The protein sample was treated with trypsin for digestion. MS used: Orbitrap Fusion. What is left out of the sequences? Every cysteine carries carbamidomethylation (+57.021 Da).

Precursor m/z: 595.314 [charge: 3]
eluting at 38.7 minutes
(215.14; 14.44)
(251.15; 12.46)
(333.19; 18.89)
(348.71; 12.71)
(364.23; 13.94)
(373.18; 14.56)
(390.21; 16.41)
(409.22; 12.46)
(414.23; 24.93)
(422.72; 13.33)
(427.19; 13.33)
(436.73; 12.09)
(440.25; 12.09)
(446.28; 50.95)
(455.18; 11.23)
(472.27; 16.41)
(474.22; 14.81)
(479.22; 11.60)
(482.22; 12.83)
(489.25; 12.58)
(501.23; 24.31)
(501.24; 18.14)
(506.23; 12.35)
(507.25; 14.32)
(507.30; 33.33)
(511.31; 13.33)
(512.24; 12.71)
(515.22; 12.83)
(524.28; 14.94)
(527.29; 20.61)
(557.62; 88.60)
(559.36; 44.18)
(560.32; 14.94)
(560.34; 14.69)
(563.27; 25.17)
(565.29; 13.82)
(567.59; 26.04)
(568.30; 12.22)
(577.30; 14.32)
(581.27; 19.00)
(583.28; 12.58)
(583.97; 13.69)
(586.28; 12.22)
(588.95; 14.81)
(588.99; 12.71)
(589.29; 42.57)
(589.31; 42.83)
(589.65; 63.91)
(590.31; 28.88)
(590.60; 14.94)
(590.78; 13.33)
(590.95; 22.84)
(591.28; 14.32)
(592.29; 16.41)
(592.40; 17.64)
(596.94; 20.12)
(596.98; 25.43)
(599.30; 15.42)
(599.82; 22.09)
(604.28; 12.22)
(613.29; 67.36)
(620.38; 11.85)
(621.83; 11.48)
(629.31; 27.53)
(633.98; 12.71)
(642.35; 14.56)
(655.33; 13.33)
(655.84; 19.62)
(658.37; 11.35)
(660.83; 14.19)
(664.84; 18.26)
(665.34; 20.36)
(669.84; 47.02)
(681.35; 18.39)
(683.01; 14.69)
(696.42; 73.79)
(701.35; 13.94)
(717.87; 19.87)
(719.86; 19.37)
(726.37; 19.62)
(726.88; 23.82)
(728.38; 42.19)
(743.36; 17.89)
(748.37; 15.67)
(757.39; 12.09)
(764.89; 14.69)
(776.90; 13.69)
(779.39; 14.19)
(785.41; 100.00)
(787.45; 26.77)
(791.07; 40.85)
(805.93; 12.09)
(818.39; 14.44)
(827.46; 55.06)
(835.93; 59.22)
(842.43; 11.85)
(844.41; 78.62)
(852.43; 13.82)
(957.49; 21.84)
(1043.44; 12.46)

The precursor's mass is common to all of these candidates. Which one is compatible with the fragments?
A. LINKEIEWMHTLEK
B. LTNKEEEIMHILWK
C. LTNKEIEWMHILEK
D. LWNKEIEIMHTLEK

B (LTNKEEEIMHILWK).

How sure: confident
Fragment annotation:
y2	333.19
y3	446.28
y4	559.36
y5	696.42
y5^2	348.71
y6	827.46
y6^2	414.23
y9^2	599.82
y11^2	728.38
y12^2	785.41
y13^2	835.93
y13^3	557.62
b2	215.14
b7	844.41
b8	957.49
b10^2	613.29
b11^2	669.84
b12^2	726.37
y10-H2O^2	655.33
y11-NH3^2	719.86
y12-NH3^2	776.90
b4-NH3	440.25
b11-H2O^2	660.83
b12-NH3^2	717.87
p-H2O^3	589.31
p-NH3^3	589.65
int HIL	364.23
int NKEE	501.23